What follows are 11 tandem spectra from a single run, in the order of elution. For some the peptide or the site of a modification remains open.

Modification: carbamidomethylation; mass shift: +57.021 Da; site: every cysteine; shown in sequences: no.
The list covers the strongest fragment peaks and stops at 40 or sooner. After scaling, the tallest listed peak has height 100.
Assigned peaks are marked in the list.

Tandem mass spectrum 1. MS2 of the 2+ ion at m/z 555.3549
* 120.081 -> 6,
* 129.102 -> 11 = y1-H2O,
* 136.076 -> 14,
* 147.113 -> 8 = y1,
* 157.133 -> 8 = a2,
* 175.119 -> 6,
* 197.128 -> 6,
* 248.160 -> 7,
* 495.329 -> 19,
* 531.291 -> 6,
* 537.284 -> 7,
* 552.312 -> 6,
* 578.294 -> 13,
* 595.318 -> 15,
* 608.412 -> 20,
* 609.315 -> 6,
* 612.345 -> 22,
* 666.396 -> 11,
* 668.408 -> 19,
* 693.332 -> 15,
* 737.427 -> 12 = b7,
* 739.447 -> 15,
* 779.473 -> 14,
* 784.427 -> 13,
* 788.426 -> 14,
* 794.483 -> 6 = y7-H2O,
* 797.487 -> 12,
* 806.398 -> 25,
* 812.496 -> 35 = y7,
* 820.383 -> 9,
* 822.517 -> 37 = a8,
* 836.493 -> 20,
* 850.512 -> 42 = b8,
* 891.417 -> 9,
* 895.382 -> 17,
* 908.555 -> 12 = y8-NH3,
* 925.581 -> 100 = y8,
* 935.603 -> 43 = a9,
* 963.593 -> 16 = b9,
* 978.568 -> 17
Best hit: ALLERPGLLK
Estimated confidence: almost certain

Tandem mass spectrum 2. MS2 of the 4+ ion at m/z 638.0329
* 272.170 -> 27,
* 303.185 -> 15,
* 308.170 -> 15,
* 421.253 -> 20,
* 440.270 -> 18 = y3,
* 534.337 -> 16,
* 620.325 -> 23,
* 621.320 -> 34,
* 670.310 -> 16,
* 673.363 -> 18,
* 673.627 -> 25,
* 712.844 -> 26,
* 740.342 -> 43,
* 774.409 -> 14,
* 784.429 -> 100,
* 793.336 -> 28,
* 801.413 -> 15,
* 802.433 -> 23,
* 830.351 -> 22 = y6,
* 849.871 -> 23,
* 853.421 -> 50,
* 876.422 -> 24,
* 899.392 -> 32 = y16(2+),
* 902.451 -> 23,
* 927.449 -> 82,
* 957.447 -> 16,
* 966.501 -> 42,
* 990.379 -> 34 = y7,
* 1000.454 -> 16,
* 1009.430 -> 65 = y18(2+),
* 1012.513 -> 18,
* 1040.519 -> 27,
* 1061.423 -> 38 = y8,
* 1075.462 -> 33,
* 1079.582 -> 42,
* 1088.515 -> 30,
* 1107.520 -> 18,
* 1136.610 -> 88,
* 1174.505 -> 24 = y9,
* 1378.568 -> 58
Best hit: FGVPMGYGGPHAGFLACCDDHKR
Estimated confidence: highly likely
Probable second peptide in the scan: HGLIIYDDLSK, charge 2, m/z 637.34; its peaks: b3 308.170, b4 421.253, b5 534.337, y6 740.342, y7 853.421, b8 927.449, y8 966.501, y10 1136.610

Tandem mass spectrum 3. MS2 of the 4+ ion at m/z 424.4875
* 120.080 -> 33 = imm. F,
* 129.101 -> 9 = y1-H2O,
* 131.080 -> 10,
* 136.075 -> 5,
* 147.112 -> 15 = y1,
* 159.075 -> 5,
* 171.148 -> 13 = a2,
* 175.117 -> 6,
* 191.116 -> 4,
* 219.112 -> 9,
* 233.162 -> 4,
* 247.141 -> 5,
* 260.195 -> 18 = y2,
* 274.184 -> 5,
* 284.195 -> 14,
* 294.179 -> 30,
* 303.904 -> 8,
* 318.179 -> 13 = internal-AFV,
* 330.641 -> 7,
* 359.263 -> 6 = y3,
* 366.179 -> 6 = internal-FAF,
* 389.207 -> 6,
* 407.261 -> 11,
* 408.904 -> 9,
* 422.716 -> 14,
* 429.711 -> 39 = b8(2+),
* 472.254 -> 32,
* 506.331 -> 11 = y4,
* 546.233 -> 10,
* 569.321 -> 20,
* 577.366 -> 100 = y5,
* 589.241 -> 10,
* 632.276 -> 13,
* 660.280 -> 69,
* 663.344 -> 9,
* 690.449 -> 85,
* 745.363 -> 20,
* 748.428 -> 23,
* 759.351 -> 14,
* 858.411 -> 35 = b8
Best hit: VVAAHHENIFAFVLK
Estimated confidence: highly likely

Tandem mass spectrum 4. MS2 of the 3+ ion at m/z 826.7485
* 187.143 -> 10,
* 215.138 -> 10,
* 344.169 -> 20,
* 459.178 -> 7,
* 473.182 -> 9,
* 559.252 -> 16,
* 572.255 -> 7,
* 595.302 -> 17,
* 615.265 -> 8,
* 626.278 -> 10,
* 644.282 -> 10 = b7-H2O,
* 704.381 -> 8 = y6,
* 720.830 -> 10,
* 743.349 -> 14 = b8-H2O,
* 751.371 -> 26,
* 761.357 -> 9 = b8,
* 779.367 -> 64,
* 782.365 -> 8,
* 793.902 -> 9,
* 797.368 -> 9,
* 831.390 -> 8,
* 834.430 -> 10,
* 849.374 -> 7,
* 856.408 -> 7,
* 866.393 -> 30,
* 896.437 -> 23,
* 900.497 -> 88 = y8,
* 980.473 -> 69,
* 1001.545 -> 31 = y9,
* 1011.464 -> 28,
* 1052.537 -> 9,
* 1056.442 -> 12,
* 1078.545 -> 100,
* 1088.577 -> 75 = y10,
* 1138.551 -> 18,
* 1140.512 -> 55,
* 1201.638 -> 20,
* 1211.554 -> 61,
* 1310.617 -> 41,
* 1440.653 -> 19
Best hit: VSESASTVESSAAALSTPVEVESLK
Estimated confidence: about even
Probable second peptide in the scan: LDDEVVLDSSAIMSR, charge 2, m/z 825.41; its peaks: b4 473.182, b5 572.255, y7 751.371, y8 866.393, y10 1078.545

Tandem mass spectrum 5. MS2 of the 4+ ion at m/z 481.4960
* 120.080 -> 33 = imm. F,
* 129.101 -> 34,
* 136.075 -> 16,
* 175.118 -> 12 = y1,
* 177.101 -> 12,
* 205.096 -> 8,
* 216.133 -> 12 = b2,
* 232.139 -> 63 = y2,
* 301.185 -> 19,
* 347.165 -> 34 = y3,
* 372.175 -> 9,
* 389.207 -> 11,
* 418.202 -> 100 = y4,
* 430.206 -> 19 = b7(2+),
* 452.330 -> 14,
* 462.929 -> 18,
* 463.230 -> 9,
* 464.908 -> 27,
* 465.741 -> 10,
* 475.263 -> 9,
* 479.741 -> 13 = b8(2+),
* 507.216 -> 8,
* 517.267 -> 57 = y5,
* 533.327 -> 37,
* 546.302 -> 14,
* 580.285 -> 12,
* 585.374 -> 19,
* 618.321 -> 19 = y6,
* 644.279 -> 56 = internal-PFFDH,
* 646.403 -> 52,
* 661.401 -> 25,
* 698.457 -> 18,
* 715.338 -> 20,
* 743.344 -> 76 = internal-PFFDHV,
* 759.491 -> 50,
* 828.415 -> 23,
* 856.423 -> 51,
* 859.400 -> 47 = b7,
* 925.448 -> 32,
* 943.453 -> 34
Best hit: SKPFFDHVLSFTVADGR
Estimated confidence: almost certain

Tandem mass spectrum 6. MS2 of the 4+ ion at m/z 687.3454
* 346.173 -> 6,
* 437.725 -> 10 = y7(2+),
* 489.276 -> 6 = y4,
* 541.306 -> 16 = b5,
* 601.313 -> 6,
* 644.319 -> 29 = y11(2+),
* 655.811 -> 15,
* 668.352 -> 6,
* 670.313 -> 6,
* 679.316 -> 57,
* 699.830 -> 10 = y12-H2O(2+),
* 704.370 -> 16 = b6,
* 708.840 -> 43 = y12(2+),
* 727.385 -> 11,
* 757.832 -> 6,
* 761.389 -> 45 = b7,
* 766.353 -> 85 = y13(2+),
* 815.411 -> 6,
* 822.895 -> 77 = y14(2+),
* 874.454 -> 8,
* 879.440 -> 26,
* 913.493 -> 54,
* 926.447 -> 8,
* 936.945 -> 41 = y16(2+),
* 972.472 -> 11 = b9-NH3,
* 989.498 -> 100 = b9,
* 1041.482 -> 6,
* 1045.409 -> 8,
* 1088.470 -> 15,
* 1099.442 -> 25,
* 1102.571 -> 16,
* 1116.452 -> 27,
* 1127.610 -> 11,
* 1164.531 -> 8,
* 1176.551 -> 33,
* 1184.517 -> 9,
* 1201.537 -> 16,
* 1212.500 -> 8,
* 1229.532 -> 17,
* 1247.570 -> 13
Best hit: RAAELYGLDILDEGIQDNRDNVTR
Estimated confidence: almost certain

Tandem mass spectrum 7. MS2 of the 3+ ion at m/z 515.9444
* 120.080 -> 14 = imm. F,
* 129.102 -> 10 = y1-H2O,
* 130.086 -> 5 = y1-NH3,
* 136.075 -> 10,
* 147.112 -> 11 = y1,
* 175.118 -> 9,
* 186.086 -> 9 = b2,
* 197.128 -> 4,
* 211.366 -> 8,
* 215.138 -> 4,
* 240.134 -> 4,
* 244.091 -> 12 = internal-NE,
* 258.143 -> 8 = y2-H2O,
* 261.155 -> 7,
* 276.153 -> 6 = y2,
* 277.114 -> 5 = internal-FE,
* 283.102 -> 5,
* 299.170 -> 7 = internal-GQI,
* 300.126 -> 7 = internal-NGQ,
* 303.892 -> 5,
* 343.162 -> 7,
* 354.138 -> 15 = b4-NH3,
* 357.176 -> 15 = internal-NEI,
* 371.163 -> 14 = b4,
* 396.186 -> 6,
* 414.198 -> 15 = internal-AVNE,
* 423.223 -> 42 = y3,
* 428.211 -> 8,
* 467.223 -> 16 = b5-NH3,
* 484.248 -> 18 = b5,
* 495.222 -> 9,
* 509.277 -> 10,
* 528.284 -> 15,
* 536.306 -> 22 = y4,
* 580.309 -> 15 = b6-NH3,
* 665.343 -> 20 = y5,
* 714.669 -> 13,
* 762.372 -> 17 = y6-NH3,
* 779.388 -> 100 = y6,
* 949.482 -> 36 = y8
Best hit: ANGQILAVNEIFEK
Estimated confidence: almost certain

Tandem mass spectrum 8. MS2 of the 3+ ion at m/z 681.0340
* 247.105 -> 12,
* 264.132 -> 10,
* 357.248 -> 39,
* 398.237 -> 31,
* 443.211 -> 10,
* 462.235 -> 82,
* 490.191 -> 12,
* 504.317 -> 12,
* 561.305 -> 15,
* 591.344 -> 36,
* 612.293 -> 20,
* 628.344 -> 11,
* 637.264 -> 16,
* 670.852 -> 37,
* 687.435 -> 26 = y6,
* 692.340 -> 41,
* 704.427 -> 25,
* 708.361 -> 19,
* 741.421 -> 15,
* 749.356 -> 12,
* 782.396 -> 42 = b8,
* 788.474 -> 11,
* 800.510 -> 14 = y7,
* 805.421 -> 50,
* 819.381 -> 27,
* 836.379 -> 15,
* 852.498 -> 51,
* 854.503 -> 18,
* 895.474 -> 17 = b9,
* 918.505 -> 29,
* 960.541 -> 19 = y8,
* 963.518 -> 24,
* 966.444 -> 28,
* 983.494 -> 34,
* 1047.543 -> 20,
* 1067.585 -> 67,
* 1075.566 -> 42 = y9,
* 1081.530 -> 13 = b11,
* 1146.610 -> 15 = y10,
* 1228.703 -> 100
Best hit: AVKPGEAELADCLNSIIIK
Estimated confidence: highly likely
Probable second peptide in the scan: EALELLMVPM[Oxidation]AK, charge 2, m/z 680.86; its peaks: y4 462.235, y6 692.340, y7 805.421, y8 918.505, y9 1047.543

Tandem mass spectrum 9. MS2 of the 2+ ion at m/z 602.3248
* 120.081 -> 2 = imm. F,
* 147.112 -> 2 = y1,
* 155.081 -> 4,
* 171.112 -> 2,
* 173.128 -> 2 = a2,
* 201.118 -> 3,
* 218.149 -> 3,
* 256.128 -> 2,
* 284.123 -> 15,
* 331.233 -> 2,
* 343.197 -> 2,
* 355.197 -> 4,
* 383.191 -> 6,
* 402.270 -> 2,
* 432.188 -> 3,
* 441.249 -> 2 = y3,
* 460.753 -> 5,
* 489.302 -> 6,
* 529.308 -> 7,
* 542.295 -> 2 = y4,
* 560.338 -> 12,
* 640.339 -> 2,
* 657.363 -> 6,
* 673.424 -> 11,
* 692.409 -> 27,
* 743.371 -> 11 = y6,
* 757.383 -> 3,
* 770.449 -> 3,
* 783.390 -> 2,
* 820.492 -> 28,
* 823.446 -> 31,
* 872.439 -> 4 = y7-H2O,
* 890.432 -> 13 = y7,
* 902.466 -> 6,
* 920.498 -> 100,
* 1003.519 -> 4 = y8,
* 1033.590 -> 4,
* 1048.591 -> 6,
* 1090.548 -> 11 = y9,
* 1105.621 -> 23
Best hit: ISLFSNTFFK
Estimated confidence: highly likely

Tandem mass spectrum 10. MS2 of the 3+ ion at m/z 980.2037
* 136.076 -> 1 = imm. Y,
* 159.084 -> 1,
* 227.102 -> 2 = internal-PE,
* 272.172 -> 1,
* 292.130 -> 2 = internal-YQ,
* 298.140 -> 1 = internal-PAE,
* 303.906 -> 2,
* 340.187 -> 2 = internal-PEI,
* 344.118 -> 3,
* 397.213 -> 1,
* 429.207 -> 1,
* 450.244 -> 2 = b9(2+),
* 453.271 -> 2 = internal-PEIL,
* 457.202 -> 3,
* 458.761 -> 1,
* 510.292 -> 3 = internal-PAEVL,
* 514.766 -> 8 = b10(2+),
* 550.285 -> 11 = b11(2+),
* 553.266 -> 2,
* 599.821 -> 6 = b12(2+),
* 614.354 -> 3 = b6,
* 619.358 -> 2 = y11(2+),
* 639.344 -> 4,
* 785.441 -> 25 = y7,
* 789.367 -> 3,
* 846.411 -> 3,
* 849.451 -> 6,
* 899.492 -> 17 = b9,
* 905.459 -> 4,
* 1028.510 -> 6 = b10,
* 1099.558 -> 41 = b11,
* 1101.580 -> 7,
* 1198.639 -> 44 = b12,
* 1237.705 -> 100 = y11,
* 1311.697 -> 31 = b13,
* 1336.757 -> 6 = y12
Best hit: KGIESVEGVEAVIYQVPEILPAEVLEK
Estimated confidence: highly likely

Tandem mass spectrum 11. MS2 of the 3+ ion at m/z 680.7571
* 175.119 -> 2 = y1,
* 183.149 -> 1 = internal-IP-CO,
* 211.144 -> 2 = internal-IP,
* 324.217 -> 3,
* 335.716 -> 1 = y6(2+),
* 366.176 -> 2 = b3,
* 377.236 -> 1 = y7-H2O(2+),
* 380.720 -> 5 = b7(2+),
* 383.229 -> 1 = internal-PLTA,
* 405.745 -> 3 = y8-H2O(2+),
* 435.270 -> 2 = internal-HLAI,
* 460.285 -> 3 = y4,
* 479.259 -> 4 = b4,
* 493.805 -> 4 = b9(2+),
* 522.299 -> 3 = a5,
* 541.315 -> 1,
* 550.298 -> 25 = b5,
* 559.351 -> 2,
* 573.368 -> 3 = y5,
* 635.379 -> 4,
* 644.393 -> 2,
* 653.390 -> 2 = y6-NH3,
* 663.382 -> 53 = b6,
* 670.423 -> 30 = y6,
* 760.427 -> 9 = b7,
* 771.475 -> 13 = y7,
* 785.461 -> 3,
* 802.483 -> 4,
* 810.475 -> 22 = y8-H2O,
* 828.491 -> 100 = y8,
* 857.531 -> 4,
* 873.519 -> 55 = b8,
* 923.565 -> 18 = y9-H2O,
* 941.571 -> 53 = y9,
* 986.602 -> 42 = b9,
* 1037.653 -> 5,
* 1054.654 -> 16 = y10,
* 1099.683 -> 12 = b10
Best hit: IDHLAIPLLILGTPLTAIR
Estimated confidence: almost certain

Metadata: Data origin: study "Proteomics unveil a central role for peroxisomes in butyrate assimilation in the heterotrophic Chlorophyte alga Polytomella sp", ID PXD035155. Organism(s): Polytomella sp. SAG 198.80. Experimental condition: strain: SAG 198.80; material: cells; medium: HAP medium with acetate (1 gC/L); time: exponential growth phase. Enzyme: trypsin. The instrument used was Q Exactive HF.